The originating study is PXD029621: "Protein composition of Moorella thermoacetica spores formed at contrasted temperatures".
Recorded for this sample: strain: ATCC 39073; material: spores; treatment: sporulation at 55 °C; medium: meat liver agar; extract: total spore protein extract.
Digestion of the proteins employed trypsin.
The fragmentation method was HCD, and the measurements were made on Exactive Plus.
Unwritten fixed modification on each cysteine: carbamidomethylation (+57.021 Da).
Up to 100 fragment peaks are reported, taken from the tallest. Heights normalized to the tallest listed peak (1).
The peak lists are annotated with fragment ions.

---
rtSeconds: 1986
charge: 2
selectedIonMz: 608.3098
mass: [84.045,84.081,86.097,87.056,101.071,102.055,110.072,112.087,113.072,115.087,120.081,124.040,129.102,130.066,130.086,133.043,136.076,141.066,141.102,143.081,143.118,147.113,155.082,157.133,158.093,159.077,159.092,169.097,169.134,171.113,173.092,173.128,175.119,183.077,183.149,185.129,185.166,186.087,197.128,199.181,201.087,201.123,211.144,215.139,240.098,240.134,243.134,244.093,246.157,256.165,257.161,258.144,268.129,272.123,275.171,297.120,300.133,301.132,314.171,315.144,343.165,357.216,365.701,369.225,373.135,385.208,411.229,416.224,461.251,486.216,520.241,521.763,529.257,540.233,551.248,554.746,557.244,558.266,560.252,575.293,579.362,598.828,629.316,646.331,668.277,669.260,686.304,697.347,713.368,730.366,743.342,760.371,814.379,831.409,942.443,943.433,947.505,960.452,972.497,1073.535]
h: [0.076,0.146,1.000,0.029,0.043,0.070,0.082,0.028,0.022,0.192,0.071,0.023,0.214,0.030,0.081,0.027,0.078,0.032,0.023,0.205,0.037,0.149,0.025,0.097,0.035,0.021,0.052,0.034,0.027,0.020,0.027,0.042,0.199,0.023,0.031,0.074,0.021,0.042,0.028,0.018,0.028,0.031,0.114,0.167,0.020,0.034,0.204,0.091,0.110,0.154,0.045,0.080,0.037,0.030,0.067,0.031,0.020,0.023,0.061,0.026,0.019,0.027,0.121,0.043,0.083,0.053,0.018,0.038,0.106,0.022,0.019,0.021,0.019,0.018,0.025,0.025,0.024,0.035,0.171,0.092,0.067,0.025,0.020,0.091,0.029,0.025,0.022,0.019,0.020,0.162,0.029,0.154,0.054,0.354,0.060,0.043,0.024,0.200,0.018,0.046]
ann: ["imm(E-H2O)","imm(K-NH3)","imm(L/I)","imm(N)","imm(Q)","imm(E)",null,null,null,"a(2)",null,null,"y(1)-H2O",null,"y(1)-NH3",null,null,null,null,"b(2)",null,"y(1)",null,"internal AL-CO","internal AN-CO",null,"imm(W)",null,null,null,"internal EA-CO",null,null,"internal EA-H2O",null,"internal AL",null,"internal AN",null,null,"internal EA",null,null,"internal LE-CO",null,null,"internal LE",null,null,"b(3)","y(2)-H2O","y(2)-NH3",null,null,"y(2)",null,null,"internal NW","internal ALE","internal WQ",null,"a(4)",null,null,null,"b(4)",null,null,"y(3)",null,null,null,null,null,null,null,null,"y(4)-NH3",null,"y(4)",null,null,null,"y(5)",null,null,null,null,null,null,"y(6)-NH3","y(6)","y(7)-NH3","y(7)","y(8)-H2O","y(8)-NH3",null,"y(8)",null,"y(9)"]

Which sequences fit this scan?
AALEANANWQK (0.99)

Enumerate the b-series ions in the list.
b2, b3 and b4.

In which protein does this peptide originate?
BREX system P-loop protein BrxC (Moth_2242, Q2RGB0), residues 1032 to 1042; the same sequence is also encoded elsewhere (other genes: 1).

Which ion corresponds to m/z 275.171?
m/z 275.171 is y(2): the last 2 residues (QK), charge 1+.

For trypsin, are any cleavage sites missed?
The peptide contains none.